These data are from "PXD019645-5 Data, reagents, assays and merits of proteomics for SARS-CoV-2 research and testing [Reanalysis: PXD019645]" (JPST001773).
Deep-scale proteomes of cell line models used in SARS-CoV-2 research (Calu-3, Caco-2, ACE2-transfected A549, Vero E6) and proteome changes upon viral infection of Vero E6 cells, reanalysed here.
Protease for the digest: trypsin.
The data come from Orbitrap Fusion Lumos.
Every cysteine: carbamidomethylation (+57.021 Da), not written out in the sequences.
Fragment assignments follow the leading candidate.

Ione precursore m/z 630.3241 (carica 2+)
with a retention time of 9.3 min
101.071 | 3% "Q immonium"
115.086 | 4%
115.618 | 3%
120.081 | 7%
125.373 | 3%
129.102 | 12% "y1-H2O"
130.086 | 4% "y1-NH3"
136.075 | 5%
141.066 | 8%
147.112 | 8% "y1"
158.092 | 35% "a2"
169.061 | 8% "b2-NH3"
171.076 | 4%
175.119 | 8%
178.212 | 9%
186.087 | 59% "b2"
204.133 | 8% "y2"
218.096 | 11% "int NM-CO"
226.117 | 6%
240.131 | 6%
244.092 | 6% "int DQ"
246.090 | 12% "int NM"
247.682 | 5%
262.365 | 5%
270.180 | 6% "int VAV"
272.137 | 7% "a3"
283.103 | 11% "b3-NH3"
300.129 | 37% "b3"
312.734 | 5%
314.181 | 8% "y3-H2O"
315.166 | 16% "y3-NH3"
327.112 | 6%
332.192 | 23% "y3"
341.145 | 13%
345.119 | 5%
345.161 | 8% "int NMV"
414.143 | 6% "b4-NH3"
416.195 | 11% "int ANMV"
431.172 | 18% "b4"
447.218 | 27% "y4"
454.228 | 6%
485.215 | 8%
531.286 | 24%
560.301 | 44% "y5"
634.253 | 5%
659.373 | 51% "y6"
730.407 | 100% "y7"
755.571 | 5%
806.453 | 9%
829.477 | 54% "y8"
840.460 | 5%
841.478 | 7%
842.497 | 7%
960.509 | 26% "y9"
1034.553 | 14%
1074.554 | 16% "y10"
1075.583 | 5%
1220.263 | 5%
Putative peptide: NANMVAVLDQGK
Estimated confidence: very high
Formula: C52H90N16O18S
Precursor error: -0.3 ppm
Explained intensity: 76%
Bond coverage: 10 of 11
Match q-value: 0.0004
Observed mass: 1258.634 Da
Order not fixed by the main ion series: N1-A2